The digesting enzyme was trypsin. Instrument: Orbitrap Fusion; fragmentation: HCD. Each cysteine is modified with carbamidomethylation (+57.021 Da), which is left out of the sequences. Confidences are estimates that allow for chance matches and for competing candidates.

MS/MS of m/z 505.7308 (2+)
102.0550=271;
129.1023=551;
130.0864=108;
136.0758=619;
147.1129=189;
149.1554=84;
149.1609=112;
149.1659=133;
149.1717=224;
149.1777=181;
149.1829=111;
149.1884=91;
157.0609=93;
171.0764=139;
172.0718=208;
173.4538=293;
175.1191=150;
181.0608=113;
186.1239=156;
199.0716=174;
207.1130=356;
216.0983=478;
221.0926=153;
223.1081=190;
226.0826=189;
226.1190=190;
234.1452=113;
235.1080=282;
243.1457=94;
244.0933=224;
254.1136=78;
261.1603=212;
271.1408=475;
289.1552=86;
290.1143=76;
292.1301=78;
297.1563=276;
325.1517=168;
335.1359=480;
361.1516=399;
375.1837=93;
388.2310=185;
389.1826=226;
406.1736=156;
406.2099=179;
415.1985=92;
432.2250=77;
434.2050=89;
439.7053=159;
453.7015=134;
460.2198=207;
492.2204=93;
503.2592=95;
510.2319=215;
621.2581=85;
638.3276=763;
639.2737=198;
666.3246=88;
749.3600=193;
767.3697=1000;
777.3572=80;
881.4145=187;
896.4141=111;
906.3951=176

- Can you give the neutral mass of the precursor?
  1009.447 Da [(m/z − 1.00728) × 2].

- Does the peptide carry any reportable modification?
  Nope.

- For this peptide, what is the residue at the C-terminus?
  K, lysine.

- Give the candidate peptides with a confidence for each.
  {"NEEGYRDK": "98%"}

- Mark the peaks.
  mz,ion
102.06,imm. E
129.10,y1-H2O
130.09,y1-NH3
136.08,imm. Y
147.11,y1
216.10,a2
226.08,b2-H2O
244.09,b2
375.18,y6-H2O^2+
439.71,y7-H2O^2+
492.22,internal GYRD
638.33,y5
749.36,y6-H2O
767.37,y6
896.41,y7

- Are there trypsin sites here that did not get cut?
  1 missed: after R6.

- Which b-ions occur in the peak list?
  b2.